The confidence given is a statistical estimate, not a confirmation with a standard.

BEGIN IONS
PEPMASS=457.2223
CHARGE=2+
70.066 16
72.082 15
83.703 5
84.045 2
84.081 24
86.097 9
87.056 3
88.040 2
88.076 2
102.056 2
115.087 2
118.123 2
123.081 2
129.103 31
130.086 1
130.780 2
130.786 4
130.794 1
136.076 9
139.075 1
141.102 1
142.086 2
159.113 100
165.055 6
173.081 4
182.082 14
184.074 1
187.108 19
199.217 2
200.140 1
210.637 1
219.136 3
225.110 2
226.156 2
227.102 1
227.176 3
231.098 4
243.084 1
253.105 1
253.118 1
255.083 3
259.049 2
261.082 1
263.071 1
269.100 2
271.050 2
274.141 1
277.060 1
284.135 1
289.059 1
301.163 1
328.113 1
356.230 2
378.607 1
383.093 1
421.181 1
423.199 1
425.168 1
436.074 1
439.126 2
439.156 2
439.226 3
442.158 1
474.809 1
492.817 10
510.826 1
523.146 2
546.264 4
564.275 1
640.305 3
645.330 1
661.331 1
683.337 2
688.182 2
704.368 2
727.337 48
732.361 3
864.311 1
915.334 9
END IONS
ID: SVSGRSSAY
ID confidence: high
PTMs: none | Theoretical neutral mass: 912.4301 Da | Error: -0.1 ppm | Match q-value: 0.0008 | From protein: E3 ubiquitin-protein ligase UBR4 (UBR4, Q5T4S7) | Protein positions: 2910-2918 | Taxon: Homo sapiens | Measured neutral mass: 912.430 Da | Order not shown by the fragments: S1-V2, G4-S7
Explained peaks: immonium V at 72.08 | immonium Y at 136.08 | a2 at 159.11 | y1 at 182.08 | b2 at 187.11 | y2 at 253.12 | b3 at 274.14 | internal SGR at 301.16 | y6 at 640.31 | b7 at 661.33 | a8 at 704.37 | y7 at 727.34 | b8 at 732.36

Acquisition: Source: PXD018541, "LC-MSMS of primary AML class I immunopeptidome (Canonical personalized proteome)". Sample species: Homo sapiens. The sample: material: leukemic blasts; clinical group: acute myeloid leukemia; extract: MHC class I peptides. The spectra come from peptides that were not subjected to protease digestion. Recorded on Q Exactive HF.